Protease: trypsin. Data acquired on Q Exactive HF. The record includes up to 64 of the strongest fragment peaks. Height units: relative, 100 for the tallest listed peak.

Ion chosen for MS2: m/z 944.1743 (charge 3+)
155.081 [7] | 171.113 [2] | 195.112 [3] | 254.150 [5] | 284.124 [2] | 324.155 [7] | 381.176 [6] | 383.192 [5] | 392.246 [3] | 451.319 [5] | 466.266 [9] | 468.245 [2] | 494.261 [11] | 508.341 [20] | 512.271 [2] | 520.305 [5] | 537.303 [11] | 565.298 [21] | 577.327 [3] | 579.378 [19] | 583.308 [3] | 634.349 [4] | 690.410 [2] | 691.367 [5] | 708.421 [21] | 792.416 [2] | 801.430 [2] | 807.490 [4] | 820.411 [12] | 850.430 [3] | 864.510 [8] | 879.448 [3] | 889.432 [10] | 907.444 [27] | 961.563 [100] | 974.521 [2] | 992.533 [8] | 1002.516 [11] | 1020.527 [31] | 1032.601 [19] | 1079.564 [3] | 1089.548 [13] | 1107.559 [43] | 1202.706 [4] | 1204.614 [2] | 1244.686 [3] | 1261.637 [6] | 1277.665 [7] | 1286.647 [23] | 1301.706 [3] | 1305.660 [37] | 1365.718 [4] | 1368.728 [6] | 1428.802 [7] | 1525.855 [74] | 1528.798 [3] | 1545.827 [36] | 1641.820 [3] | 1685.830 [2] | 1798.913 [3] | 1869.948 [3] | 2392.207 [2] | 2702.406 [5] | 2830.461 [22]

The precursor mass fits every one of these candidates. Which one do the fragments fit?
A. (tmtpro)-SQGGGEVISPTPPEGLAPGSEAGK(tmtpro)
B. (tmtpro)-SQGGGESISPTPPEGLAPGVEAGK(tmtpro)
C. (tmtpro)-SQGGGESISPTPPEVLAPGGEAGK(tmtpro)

B.

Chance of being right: 0.99
Annotated peaks: 155.081 int(PG), 171.113 int(GL), 195.112 int(PP), 254.150 int(PGV), 284.124 int(PEG), 324.155 int(PPE), 381.176 int(PPEG), 383.192 int(SPTP), 392.246 b1+, 451.319 y1+, 468.245 int(PEGLA), 494.261 int(PPEGL), 508.341 y2+, 520.305 b2+, 565.298 int(PPEGLA), 577.327 b3+, 579.378 y3+, 634.349 b4+, 690.410 y4-H2O+, 691.367 b5+, 708.421 y4+, 792.416 a6+, 807.490 y5+, 820.411 b6+, 864.510 y6+, 879.448 a7+, 889.432 b7-H2O+, 907.444 b7+, 961.563 y7+, 992.533 a8+, 1002.516 b8-H2O+, 1020.527 b8+, 1032.601 y8+, 1079.564 a9+, 1089.548 b9-H2O+, 1107.559 b9+, 1202.706 y10+, 1204.614 b10+, 1277.665 a11+, 1305.660 b11+, 1428.802 y12+, 1525.855 y13+, 1685.830 b15+, 1798.913 b16+, 1869.948 b17+